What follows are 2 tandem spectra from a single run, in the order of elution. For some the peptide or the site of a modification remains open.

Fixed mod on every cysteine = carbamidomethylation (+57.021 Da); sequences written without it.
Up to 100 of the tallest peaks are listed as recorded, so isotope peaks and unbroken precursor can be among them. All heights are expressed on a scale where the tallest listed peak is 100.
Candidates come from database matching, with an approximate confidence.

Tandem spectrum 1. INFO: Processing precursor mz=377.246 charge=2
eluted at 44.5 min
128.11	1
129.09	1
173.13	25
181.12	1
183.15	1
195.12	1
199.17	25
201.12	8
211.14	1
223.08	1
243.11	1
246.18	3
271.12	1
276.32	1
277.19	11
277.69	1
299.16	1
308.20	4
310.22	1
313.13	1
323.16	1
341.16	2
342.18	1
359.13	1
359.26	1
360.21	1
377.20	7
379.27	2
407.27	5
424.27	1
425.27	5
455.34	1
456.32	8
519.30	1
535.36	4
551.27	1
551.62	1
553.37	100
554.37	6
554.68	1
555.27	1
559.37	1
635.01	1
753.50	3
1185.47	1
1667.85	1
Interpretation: ISPPVIK (60%)
Ion assignments: 173.13 -> a2+ | 201.12 -> b2+ | 277.19 -> y5++ | 277.69 -> y5++ isotope | 359.26 -> y3+ | 407.27 -> internal PPVI | 456.32 -> y4+ | 553.37 -> y5+ | 554.37 -> y5+ isotope

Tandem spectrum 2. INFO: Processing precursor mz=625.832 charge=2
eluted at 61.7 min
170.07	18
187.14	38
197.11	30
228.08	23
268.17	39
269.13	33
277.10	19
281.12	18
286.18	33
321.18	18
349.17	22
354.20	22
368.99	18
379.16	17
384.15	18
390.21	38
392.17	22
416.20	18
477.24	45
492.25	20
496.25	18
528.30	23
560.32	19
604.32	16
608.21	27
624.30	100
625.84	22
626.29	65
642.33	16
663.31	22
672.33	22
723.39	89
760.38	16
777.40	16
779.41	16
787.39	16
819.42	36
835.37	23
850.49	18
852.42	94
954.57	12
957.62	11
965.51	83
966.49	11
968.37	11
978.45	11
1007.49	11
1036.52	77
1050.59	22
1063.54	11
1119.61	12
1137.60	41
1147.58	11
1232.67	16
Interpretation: ITALEVFSTNR (85%)
Ion assignments: 390.21 -> y3+ | 477.24 -> y4+ | 528.30 -> b5+ | 625.84 -> prec++ | 723.39 -> y6+ | 852.42 -> y7+ | 965.51 -> y8+ | 1137.60 -> y10+

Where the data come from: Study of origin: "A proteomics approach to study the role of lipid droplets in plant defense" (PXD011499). The sample was obtained from Arabidopsis thaliana. Leaves ground in sucrose buffer, filtered, lipid droplets floated by two ultracentrifugations at 100,000 g and concentrated; proteins digested and analysed by LC-MS/MS on a TripleTOF 5600. Sample conditions: material: leaf lipid droplets. Proteolytic enzyme: trypsin. Tandem mass spectra were obtained on TripleTOF 5600.